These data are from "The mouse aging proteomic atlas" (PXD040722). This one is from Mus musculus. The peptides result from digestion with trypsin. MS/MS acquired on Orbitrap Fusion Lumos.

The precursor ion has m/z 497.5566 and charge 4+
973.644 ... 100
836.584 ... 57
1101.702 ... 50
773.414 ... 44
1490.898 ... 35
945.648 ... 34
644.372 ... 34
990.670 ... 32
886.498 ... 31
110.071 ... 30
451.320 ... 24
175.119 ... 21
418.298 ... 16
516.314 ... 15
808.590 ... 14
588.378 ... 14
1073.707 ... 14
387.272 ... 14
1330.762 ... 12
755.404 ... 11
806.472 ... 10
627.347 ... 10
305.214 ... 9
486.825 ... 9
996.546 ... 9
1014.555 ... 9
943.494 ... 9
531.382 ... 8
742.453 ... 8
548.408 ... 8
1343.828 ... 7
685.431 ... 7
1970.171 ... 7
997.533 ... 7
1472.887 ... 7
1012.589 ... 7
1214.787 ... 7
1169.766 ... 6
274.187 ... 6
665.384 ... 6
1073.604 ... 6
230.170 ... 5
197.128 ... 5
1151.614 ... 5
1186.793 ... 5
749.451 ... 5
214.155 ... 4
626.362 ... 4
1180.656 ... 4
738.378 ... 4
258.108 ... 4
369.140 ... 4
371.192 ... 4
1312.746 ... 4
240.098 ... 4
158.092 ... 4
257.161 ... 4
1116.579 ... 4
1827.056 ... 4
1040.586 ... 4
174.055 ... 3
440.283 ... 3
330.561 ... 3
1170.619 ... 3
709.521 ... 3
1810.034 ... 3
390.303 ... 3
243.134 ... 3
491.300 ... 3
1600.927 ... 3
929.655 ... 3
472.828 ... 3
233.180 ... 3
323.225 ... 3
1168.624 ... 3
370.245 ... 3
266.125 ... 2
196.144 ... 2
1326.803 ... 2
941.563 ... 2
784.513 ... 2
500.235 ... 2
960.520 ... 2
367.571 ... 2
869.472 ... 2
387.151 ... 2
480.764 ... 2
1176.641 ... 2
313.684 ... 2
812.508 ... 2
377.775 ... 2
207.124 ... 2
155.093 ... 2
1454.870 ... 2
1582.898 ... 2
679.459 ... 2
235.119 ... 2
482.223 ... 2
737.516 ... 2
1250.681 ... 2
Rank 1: [+304.2071]-K[+304.2071]VHQLEQELVR
Reliability: very high, 99%
PTMs: a TMTpro tag on the N-terminus and a TMTpro tag on K1
Monoisotopic mass: 1986.1871 Da
Intensity explained: 64%
Bond coverage: 10 of 10
Protein's organism: Mus musculus
Neutral mass: 1986.197 Da
Order taken from the database: none
Explained peaks:
- immonium H, 110.071
- y1-NH3, 158.092
- y1, 175.119
- int. EQ-H2O, 240.098
- int. LE, 243.134
- y2-NH3, 257.161
- int. EQ, 258.108
- int. HQ, 266.125
- y2, 274.187
- tag ion, 305.214
- y5-H2O++, 313.684
- int. EQE-H2O, 369.140
- y3-NH3, 370.245
- int. QLE, 371.192
- int. EQE, 387.151
- y3, 387.272
- b7+++, 491.300
- int. LEQE, 500.235
- y4, 516.314
- y5-H2O, 626.362
- y5-NH3, 627.347
- y5, 644.372
- a1, 709.521
- b1, 737.516
- y6-H2O, 755.404
- y6, 773.414
- a2, 808.590
- b2, 836.584
- y7-NH3, 869.472
- y7, 886.498
- a3, 945.648
- b3, 973.644
- y8-H2O, 996.546
- y8-NH3, 997.533
- y8, 1014.555
- a4, 1073.707
- b4, 1101.702
- y9, 1151.614
- a5, 1186.793
- b5, 1214.787
- y10, 1250.681
- b6-NH3, 1326.803
- b6, 1343.828
- b7-NH3, 1454.870
- b8, 1600.927